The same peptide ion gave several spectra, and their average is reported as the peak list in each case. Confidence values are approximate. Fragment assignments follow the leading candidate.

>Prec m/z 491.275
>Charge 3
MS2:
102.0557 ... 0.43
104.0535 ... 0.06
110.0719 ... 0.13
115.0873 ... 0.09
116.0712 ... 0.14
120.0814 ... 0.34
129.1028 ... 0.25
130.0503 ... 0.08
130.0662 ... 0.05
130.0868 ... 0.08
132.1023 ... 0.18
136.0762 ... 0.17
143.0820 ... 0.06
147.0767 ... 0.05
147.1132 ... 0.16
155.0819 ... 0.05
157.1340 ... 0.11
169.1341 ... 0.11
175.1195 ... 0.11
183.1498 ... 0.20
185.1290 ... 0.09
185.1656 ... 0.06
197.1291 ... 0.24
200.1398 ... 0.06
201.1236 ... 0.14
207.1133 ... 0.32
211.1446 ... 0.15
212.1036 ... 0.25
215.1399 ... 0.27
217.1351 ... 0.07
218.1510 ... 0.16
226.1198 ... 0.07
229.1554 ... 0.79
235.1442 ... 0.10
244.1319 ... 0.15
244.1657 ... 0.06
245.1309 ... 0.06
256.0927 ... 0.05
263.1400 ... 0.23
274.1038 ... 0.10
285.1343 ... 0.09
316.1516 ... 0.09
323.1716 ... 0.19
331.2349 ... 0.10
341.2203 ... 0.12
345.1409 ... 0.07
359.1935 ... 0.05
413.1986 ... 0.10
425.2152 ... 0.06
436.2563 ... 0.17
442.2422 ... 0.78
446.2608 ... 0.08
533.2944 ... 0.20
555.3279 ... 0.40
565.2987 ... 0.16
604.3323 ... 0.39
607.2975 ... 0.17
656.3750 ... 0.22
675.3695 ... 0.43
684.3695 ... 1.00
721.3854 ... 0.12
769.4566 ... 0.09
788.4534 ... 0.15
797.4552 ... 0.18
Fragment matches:
147.1132 → y(1) +K
218.1510 → y(2) +A
331.2349 → y(3) +L
446.2608 → y(4) +D
533.2944 → y(5) +S
604.3323 → y(6) +A
675.3695 → y(7) +A
788.4534 → y(8) +L
442.2422 → b(4)
555.3279 → b(5) +I
684.3695 → b(6) +E
797.4552 → b(7) +L
129.1028 → y(1)-H2O
130.0868 → y(1)-NH3
200.1398 → y(2)-H2O
201.1236 → y(2)-NH3
425.2152 → b(4)-NH3
656.3750 → a(6)
769.4566 → a(7)
256.0927 → internal ASD-H2O
274.1038 → internal ASD
316.1516 → internal SDL
345.1409 → internal AASD
102.0557 → imm(E)
Call: RGLDIELAASDLAK (confidence 99%)
Modifications: none; Elemental formula: C63H110N18O22; Residues whose order the peaks leave open: R1-D4

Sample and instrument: The sample under study is from Escherichia coli. Fragmentation | HCD.